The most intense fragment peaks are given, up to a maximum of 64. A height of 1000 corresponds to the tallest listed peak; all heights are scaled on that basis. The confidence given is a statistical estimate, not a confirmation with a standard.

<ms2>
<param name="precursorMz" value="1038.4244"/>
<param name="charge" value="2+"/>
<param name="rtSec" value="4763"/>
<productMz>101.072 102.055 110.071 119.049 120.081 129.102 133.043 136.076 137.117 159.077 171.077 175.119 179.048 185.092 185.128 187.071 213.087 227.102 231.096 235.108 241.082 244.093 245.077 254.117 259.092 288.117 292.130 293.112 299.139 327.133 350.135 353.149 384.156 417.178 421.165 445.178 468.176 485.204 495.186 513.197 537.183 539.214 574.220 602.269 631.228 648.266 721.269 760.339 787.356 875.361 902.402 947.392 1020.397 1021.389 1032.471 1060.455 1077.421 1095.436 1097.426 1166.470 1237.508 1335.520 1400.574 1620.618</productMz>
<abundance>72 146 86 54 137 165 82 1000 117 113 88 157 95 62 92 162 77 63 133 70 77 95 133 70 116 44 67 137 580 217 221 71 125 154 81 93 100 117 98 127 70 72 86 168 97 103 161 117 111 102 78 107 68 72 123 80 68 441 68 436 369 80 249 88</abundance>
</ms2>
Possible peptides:
1. YYEGYYAAGPGYGGRN(+0.98)DSD (prob. 90%)
Modifications: deamidation on N16; Protein: Lipoma-preferred partner (LPP, Q93052); Position in protein: 296-314; Species: Homo sapiens
Peak assignments:
102.055 → E immonium
136.076 → Y immonium
159.077 → internal-EG-CO
187.071 → internal-EG
235.108 → internal-YA
293.112 → internal-YE
299.139 → a2
327.133 → b2
350.135 → internal-YEG
384.156 → internal-GYY
485.204 → a4
495.186 → b4-H2O
513.197 → b4
539.214 → y11-H2O++
721.269 → y7
875.361 → y17++
1020.397 → b9-H2O
1021.389 → y10-NH3
1077.421 → y11-H2O
1095.436 → y11
1166.470 → y12
1237.508 → y13
1400.574 → y14

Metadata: The material is from Homo sapiens. Experimental condition: material: breast tumour tissue (FFPE) spiked with super-SILAC mix. Method used for fragmentation: HCD.